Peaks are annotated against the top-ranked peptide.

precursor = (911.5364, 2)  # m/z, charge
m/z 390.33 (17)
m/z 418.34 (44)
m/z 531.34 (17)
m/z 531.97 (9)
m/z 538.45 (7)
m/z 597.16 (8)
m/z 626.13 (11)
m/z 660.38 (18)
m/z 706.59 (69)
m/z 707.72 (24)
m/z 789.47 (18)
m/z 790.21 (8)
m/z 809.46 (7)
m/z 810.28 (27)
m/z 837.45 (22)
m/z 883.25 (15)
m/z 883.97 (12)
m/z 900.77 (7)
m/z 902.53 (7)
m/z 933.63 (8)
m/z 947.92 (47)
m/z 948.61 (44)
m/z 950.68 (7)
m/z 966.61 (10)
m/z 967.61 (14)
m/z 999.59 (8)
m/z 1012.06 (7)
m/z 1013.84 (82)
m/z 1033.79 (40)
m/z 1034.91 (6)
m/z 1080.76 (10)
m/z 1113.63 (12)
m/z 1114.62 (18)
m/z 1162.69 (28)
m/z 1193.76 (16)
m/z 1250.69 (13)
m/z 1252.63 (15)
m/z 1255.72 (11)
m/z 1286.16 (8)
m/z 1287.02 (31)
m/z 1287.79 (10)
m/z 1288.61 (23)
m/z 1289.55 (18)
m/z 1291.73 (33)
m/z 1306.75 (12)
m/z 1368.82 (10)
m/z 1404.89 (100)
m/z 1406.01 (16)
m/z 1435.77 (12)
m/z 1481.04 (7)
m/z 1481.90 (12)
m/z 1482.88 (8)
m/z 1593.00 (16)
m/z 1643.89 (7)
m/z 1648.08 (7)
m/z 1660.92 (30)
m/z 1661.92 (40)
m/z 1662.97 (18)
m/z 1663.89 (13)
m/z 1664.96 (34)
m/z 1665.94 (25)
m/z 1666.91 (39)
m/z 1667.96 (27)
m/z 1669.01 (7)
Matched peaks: 1033.79: y9 | 1162.69: y10 +E | 1291.73: y11 +E | 1404.89: y12 +L | 418.34: b1 +(+304.21)-I | 531.34: b2 +L | 660.38: b3 +E | 789.47: b4 +E | 933.63: b6 +GS | 1080.76: b7 +F | 1193.76: b8 +L | 1306.75: b9 +L | 1435.77: b10 +E | 1648.08: b12 +VL | 390.33: a1 | 902.53: parent-H2O++ | 1034.91: y9 13C | 1406.01: y12 13C
Matches:
#1 (+304.21)-ILEEGSFLLEVLR (confidence 0.99)
Modifications: a TMTpro tag on the N-terminus; Molecular formula: C78[13C]7H141N17[15N]2O24; Explained intensity: 31%; Protein match: Cytochrome P450 2F2 (Cyp2f2, P33267); Position in protein: 146-158; Protein's organism: Mus musculus; Order not shown by the fragments: G5-S6, V11-L12

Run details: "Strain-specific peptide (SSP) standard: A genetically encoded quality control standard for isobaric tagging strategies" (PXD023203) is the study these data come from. Material from Mus musculus was analysed. Sample conditions: material: liver; mixed channels: liver from 8 mouse strains (129S1/SvImJ, A/J, C57BL/6J, CAST/EiJ, NOD/ShiLtJ, NZO/HlLtJ, PWK/PhJ, WSB/EiJ). Digest: trypsin. The instrument in this experiment was Orbitrap Eclipse; ions were fragmented by CID. Fragment m/z values are accurate only to about 0.5.